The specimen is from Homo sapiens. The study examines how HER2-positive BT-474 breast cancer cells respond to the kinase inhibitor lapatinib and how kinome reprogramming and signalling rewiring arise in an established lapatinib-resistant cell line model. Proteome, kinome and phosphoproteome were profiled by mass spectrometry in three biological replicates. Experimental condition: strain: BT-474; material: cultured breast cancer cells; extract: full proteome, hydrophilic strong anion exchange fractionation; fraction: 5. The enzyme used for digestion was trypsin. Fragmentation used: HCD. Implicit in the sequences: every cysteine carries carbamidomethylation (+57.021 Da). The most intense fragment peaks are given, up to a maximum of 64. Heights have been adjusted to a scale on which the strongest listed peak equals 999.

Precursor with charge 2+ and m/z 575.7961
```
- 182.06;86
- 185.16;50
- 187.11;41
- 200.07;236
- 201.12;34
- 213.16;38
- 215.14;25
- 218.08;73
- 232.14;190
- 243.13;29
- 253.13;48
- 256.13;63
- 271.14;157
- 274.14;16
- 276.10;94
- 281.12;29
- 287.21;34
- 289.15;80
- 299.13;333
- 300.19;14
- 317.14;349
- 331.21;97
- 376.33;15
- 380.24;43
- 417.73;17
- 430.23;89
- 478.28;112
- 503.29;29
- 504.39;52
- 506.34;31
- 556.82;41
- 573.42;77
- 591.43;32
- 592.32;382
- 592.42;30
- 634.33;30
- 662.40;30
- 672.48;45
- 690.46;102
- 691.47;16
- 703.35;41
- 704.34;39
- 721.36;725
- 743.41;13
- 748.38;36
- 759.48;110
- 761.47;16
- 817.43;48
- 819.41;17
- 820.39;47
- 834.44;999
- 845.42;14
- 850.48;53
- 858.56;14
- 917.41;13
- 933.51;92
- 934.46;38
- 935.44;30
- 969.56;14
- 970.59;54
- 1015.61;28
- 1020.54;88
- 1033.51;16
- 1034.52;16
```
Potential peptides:
#1 [Carbamyl]-SSVLENFVGR	high, 99%
Monoisotopic mass: 1149.5778 Da | Explained intensity: 72% | Bonds covered: 8 of 9
Interpreted peaks: {"y2+": 232.14, "y3+": 331.21, "y4+": 478.28, "y5+": 592.32, "y6+": 721.36, "y7+": 834.44, "y7++": 417.73, "y8+": 933.51, "y9+": 1020.54, "b2+": 218.08, "b3+": 317.14, "b4+": 430.23, "y6-H2O+": 703.35, "y6-NH3+": 704.34, "y7-NH3+": 817.43, "b2-H2O+": 200.07, "b3-H2O+": 299.13, "a3+": 289.15, "int. VL-CO": 185.16, "int. SV": 187.11, "int. VL": 213.16, "int. LE-CO": 215.14, "int. LE": 243.13, "int. SVL": 300.19}